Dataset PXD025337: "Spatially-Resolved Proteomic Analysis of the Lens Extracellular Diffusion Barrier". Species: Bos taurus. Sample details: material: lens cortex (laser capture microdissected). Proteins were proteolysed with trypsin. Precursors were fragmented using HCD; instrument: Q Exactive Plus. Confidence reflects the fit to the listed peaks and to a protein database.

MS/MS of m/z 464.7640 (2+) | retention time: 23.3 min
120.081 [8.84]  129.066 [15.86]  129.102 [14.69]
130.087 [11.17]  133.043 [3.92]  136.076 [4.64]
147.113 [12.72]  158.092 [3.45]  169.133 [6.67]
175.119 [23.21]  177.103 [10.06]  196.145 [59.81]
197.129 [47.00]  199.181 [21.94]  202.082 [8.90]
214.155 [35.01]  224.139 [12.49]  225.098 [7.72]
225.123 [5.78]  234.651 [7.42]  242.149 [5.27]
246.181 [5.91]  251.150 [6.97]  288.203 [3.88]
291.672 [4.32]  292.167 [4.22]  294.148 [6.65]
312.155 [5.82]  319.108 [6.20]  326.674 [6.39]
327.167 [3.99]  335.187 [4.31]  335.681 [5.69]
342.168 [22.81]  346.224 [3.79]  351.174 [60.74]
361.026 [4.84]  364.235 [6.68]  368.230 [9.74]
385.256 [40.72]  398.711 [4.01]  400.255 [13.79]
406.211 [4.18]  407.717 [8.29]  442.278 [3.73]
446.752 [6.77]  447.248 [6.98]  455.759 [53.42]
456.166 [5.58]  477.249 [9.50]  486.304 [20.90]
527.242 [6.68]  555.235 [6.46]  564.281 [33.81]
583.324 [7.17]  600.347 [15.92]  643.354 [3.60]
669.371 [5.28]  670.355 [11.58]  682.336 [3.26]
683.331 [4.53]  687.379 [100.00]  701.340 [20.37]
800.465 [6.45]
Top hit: QISNTPLR (secure)
Modified residues: none; Elemental formula: C39H69N13O13; Calculated monoisotopic mass: 927.5138 Da; Precursor error: -0.4 ppm; Share of listed intensity explained: 45%; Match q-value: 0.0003; Measured neutral mass: 927.513 Da; Order not shown by the fragments: none
Fragment ions: {"175.12": "y1", "288.20": "y2", "385.26": "y3", "486.30": "y4", "600.35": "y5", "687.38": "y6", "800.47": "y7", "242.15": "b2", "158.09": "y1-NH3", "368.23": "y3-NH3", "234.65": "y4-H2O²⁺", "583.32": "y5-NH3", "291.67": "y5-H2O²⁺", "292.17": "y5-NH3²⁺", "669.37": "y6-H2O", "670.36": "y6-NH3", "335.19": "y6-H2O²⁺", "335.68": "y6-NH3²⁺", "224.14": "b2-H2O", "225.12": "b2-NH3", "312.16": "b3-NH3", "527.24": "b5-NH3", "214.16": "a2", "455.76": "parent-H2O²⁺", "202.08": "internal SN"}